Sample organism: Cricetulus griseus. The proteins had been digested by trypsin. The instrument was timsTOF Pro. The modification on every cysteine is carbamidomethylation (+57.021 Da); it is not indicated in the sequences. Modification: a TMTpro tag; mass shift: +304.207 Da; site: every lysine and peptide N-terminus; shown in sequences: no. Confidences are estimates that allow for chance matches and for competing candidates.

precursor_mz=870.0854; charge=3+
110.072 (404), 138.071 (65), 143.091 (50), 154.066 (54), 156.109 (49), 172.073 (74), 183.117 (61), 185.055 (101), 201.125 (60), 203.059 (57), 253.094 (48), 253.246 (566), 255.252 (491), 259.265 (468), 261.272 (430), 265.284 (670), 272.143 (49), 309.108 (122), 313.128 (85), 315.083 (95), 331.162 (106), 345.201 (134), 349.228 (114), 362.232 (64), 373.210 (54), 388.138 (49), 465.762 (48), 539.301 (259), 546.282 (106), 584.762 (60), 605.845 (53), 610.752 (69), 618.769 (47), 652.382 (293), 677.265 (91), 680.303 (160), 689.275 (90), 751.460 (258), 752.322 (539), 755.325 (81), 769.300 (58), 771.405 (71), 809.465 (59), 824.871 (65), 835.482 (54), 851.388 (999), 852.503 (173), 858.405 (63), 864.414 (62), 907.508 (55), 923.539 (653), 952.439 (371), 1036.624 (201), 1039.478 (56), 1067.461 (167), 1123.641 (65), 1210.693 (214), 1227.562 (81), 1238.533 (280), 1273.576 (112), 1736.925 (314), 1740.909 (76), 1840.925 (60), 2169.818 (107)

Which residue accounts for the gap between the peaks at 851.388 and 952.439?
The spacing of 101.051 matches threonine (T), whose residue mass is 101.048.

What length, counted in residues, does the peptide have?
Peptide length = 21 residues.

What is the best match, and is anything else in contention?
GDCDVTDNGCSSLATVLLHNR (prob. 0.99)

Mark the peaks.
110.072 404 immonium H
138.071 65 unknown
143.091 50 unknown
154.066 54 unknown
156.109 49 unknown
172.073 74 NG internal
183.117 61 unknown
185.055 101 unknown
201.125 60 VT internal
203.059 57 unknown
253.094 48 unknown
253.246 566 unknown
255.252 491 unknown
259.265 468 unknown
261.272 430 unknown
265.284 670 unknown
272.143 49 unknown
309.108 122 unknown
313.128 85 unknown
315.083 95 unknown
331.162 106 unknown
345.201 134 unknown
349.228 114 unknown
362.232 64 b1
373.210 54 SLAT internal
388.138 49 unknown
465.762 48 unknown
539.301 259 y4
546.282 106 unknown
584.762 60 unknown
605.845 53 y11^2
610.752 69 unknown
618.769 47 unknown
652.382 293 y5
677.265 91 unknown
680.303 160 unknown
689.275 90 unknown
751.460 258 y6
752.322 539 b4
755.325 81 unknown
769.300 58 unknown
771.405 71 y14^2
809.465 59 unknown
824.871 65 unknown
835.482 54 y7-NH3
851.388 999 b5
852.503 173 y7
858.405 63 unknown
864.414 62 p-NH3^3
907.508 55 unknown
923.539 653 y8
952.439 371 b6
1036.624 201 y9
1039.478 56 unknown
1067.461 167 b7
1123.641 65 y10
1210.693 214 y11
1227.562 81 unknown
1238.533 280 b9
1273.576 112 unknown
1736.925 314 unknown
1740.909 76 unknown
1840.925 60 unknown
2169.818 107 unknown

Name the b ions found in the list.
b1, b4, b5, b6, b7 and b9.